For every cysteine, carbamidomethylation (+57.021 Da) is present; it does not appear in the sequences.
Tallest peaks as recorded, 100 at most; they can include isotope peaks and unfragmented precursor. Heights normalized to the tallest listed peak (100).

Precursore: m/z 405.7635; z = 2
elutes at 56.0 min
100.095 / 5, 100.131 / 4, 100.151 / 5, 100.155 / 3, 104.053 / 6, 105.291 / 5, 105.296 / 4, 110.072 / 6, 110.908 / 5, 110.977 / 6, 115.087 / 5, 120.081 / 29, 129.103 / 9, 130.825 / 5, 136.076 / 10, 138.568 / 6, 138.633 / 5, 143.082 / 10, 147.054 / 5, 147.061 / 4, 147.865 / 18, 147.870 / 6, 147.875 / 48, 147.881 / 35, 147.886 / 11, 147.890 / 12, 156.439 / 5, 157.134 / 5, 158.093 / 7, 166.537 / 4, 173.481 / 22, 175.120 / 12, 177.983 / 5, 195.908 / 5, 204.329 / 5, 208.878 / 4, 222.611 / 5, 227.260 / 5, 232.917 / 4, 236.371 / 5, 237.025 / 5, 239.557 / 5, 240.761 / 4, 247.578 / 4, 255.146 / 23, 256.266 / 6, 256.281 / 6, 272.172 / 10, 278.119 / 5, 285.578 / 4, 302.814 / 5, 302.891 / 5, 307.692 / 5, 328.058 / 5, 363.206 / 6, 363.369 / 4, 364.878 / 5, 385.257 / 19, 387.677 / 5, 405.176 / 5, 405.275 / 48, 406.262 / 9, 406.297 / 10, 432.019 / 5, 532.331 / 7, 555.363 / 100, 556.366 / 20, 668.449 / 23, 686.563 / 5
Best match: AALGIIPR - 98%
Modified residues: none
Elemental formula: C37H67N11O9
Theoretical neutral mass: 809.5123 Da
Precursor mass error: +0.2 ppm
Intensity explained: 32%
From protein: nicotinate-nucleotide diphosphorylase (carboxylating) (nadC, Q72B31)
Location: 236-243
Protein's organism: Nitratidesulfovibrio vulgaris
Measured neutral mass: 809.512 Da
Fragment ions:
a2 115.087
b2 143.082
y1-NH3 158.093
y1 175.120
y2-NH3 255.146
y2 272.172
y3 385.257
y5 555.363
y5 isotope 556.366
y6 668.449

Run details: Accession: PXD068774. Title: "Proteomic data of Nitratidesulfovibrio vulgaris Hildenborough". The sample was taken from Nitratidesulfovibrio vulgaris str. Hildenborough. Experimental condition: strain: Hildenborough DSM 644; material: whole cell pellet; treatment: no sulfamethoxazole; dose: 0 µM; medium: hydrogen, acetate, sulfate; time: day 31, late stationary phase; extract: tryptic digest of crude extract. Digestion: trypsin. Instrument and fragmentation method: Orbitrap Fusion, HCD.